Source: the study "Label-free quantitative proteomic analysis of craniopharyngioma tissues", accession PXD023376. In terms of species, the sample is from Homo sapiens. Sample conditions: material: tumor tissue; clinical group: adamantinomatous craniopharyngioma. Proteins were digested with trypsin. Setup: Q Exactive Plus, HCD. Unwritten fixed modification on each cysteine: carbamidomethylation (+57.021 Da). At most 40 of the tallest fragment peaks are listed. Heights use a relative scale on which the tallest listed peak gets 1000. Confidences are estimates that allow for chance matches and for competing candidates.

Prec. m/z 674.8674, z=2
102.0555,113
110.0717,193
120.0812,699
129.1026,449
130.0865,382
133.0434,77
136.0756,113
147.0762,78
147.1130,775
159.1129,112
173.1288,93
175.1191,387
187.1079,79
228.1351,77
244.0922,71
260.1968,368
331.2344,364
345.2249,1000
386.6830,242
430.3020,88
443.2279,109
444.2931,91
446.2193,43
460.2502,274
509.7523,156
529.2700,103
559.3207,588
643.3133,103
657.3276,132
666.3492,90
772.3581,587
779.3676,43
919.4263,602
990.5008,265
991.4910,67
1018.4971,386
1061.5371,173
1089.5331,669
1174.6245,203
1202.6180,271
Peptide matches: {"RTAAENEFVALK": "99%"}
Mods: none | Precursor error: +4.1 ppm | Intensity explained: 67% | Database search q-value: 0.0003 | Protein's organism: Homo sapiens | Precursor neutral mass: 1347.720 Da
Labelled peaks: y1 147.11 | y2 260.20 | y3 331.23 | y4 430.30 | b5 529.27 | b6 643.31 | b7 772.36 | b7(2+) 386.68 | b8 919.43 | b9 1018.50 | b9(2+) 509.75 | b10 1089.53 | b11 1202.62 | y1-18 129.10 | y1-17 130.09 | a9 990.50 | a10 1061.54 | a11 1174.62 | precursor-17(2+) 666.35 | int EN 244.09 | Imm-E 102.06 | Imm-F 120.08